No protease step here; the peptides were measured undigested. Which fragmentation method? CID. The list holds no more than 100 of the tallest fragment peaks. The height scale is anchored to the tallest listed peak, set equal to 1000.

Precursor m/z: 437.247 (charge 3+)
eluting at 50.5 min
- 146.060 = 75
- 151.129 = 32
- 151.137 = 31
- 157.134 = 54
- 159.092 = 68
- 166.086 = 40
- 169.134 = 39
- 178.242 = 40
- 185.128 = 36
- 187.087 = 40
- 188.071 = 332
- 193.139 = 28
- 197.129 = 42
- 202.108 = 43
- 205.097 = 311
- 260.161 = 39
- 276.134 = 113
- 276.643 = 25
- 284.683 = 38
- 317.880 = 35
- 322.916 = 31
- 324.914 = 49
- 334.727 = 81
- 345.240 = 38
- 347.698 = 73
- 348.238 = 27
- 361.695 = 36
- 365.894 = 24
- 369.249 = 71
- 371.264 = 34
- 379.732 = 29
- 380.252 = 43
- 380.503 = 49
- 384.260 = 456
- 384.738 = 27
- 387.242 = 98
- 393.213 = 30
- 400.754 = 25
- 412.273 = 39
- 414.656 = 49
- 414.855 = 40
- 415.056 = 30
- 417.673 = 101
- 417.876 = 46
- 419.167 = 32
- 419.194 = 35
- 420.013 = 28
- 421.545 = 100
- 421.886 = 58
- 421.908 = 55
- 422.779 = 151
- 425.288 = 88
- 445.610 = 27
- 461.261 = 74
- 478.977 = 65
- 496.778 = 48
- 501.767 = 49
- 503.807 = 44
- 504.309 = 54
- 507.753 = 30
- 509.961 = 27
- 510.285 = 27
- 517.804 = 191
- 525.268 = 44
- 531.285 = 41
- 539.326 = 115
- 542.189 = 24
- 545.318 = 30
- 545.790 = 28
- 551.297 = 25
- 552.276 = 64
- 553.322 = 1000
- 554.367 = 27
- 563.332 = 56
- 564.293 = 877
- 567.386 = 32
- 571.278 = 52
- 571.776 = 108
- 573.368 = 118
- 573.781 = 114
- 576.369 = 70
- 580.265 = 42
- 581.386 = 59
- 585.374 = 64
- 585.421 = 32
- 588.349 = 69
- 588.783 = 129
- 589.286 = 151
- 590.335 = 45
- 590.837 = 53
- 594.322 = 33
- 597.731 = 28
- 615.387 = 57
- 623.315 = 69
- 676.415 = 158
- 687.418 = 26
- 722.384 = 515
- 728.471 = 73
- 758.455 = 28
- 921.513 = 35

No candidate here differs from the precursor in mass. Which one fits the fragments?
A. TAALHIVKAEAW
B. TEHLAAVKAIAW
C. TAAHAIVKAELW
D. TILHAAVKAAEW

B, which is TEHLAAVKAIAW.

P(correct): 99%
Identified fragments: 159.092 [imm. W] | 187.087 [y1-H2O] | 205.097 [y1] | 276.134 [y2] | 276.643 [b5^2] | 361.695 [b7^2] | 379.732 [y7^2] | 384.260 [int(KAIA)] | 461.261 [b9^2] | 517.804 [b10^2] | 552.276 [b5] | 553.322 [b11^2] | 588.349 [y5] | 623.315 [b6] | 687.418 [y6] | 722.384 [b7] | 758.455 [y7] | 921.513 [b9]